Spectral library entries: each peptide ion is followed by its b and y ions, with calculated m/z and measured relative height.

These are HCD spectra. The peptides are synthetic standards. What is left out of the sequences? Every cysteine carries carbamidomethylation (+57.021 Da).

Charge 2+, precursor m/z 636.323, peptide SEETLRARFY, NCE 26
mz 182.081 intensity 221 = y1
mz 217.082 intensity 341 = b2
mz 329.150 intensity 148 = y2
mz 346.124 intensity 74 = b3
mz 463.764 intensity 410 = y7++
mz 472.251 intensity 324 = b8++
mz 485.251 intensity 61 = y3
mz 528.285 intensity 999 = y8++
mz 556.288 intensity 171 = y4
mz 926.521 intensity 316 = y7

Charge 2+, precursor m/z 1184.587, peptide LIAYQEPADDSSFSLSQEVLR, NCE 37
mz 175.119 intensity 337 = y1
mz 227.175 intensity 999 = b2
mz 288.203 intensity 125 = y2
mz 298.213 intensity 701 = b3
mz 387.271 intensity 234 = y3
mz 461.276 intensity 54 = b4
mz 516.314 intensity 123 = y4
mz 589.334 intensity 15 = b5
mz 644.373 intensity 113 = y5
mz 718.377 intensity 19 = b6
mz 731.405 intensity 312 = y6
mz 825.902 intensity 26 = y15++
mz 844.489 intensity 130 = y7
mz 931.521 intensity 240 = y8
mz 1078.589 intensity 148 = y9
mz 1165.621 intensity 156 = y10
mz 1252.653 intensity 522 = y11
mz 1367.680 intensity 311 = y12
mz 1482.707 intensity 124 = y13
mz 1553.744 intensity 81 = y14
mz 1650.797 intensity 710 = y15
mz 1779.840 intensity 77 = y16
mz 1907.898 intensity 14 = y17

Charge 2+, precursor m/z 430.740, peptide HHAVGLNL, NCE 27
mz 132.102 intensity 448 = y1
mz 246.145 intensity 358 = y2
mz 251.630 intensity 127 = b5++
mz 275.125 intensity 511 = b2
mz 308.172 intensity 196 = b6++
mz 346.162 intensity 211 = b3
mz 365.193 intensity 264 = b7++
mz 445.231 intensity 405 = b4
mz 502.252 intensity 847 = b5
mz 615.336 intensity 999 = b6
mz 729.379 intensity 550 = b7

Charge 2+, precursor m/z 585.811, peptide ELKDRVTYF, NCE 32
mz 166.086 intensity 951 = y1
mz 243.134 intensity 126 = b2
mz 329.150 intensity 572 = y2
mz 464.748 intensity 321 = y7++
mz 503.272 intensity 408 = b8++
mz 521.290 intensity 179 = y8++
mz 642.357 intensity 96 = b5
mz 685.367 intensity 282 = y5
mz 800.394 intensity 917 = y6
mz 842.473 intensity 252 = b7
mz 928.489 intensity 999 = y7
mz 1005.536 intensity 206 = b8

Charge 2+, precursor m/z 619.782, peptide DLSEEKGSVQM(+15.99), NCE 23
mz 166.053 intensity 999 = y1
mz 229.118 intensity 640 = b2
mz 294.112 intensity 587 = y2
mz 316.150 intensity 211 = b3
mz 393.180 intensity 102 = y3
mz 445.193 intensity 60 = b4
mz 480.212 intensity 33 = y4
mz 505.727 intensity 528 = y9++
mz 537.234 intensity 163 = y5
mz 562.269 intensity 45 = y10++
mz 574.235 intensity 154 = b5
mz 665.329 intensity 184 = y6
mz 702.330 intensity 56 = b6
mz 759.352 intensity 42 = b7
mz 794.371 intensity 323 = y7
mz 846.384 intensity 148 = b8
mz 923.414 intensity 270 = y8
mz 945.452 intensity 491 = b9
mz 1010.446 intensity 810 = y9
mz 1073.511 intensity 530 = b10

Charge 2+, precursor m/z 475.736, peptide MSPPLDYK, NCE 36
mz 147.113 intensity 252 = y1
mz 219.080 intensity 204 = b2
mz 310.176 intensity 821 = y2
mz 316.133 intensity 3 = b3
mz 318.174 intensity 123 = y5++
mz 366.700 intensity 213 = y6++
mz 425.203 intensity 268 = y3
mz 538.287 intensity 135 = y4
mz 635.340 intensity 999 = y5
mz 732.393 intensity 730 = y6
mz 819.425 intensity 98 = y7

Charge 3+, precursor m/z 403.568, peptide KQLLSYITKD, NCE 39
mz 134.045 intensity 325 = y1
mz 257.161 intensity 188 = b2
mz 262.140 intensity 999 = y2
mz 363.187 intensity 844 = y3
mz 370.245 intensity 464 = b3
mz 476.271 intensity 193 = y4
mz 483.329 intensity 165 = b4
mz 570.361 intensity 116 = b5
mz 639.335 intensity 65 = y5

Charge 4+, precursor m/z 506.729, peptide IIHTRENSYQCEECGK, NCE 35
mz 147.113 intensity 413 = y1
mz 204.134 intensity 583 = y2
mz 227.175 intensity 174 = b2
mz 364.165 intensity 999 = y3
mz 364.234 intensity 215 = b3
mz 432.738 intensity 210 = b7++
mz 476.254 intensity 952 = b8++
mz 493.208 intensity 941 = y4
mz 557.786 intensity 438 = b9++
mz 621.815 intensity 465 = b10++
mz 622.250 intensity 531 = y5
mz 782.281 intensity 554 = y6
mz 951.501 intensity 222 = b8

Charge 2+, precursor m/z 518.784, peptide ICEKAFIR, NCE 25
mz 175.119 intensity 78 = y1
mz 274.122 intensity 231 = b2
mz 288.203 intensity 24 = y2
mz 317.705 intensity 7 = y5++
mz 382.227 intensity 24 = y6++
mz 403.165 intensity 86 = b3
mz 435.271 intensity 69 = y3
mz 462.242 intensity 999 = y7++
mz 506.309 intensity 224 = y4
mz 531.260 intensity 21 = b4
mz 602.297 intensity 32 = b5
mz 634.404 intensity 191 = y5
mz 749.365 intensity 22 = b6
mz 763.446 intensity 506 = y6
mz 862.449 intensity 37 = b7
mz 923.477 intensity 99 = y7

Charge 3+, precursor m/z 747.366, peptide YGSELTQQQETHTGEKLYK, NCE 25
mz 147.113 intensity 46 = y1
mz 221.092 intensity 211 = b2
mz 308.124 intensity 105 = b3
mz 437.167 intensity 71 = b4
mz 550.251 intensity 56 = b5
mz 667.341 intensity 91 = y11++
mz 731.370 intensity 109 = y12++
mz 795.400 intensity 239 = y13++
mz 845.923 intensity 999 = y14++
mz 902.465 intensity 534 = y15++
mz 966.987 intensity 246 = y16++
mz 1010.503 intensity 263 = y17++
mz 1039.013 intensity 357 = y18++

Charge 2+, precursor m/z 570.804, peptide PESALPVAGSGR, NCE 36
mz 175.119 intensity 36 = y1
mz 227.103 intensity 220 = b2
mz 232.140 intensity 9 = y2
mz 314.135 intensity 183 = b3
mz 319.172 intensity 8 = y3
mz 322.180 intensity 20 = y7++
mz 376.194 intensity 37 = y4
mz 385.172 intensity 182 = b4
mz 447.231 intensity 67 = y5
mz 498.256 intensity 25 = b5
mz 546.299 intensity 39 = y6
mz 643.352 intensity 999 = y7
mz 756.436 intensity 115 = y8
mz 827.473 intensity 69 = y9
mz 914.505 intensity 263 = y10
mz 1043.548 intensity 85 = y11

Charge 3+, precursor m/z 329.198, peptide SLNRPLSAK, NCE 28
mz 147.113 intensity 494 = y1
mz 201.123 intensity 168 = b2
mz 218.150 intensity 158 = y2
mz 236.137 intensity 23 = b4++
mz 284.664 intensity 23 = b5++
mz 305.182 intensity 137 = y3
mz 336.214 intensity 60 = y6++
mz 341.206 intensity 35 = b6++
mz 384.722 intensity 131 = b7++
mz 393.235 intensity 999 = y7++
mz 418.266 intensity 32 = y4
mz 449.777 intensity 261 = y8++
mz 471.267 intensity 51 = b4
mz 515.319 intensity 167 = y5
mz 568.320 intensity 350 = b5
mz 671.420 intensity 31 = y6
mz 681.404 intensity 62 = b6
mz 785.463 intensity 34 = y7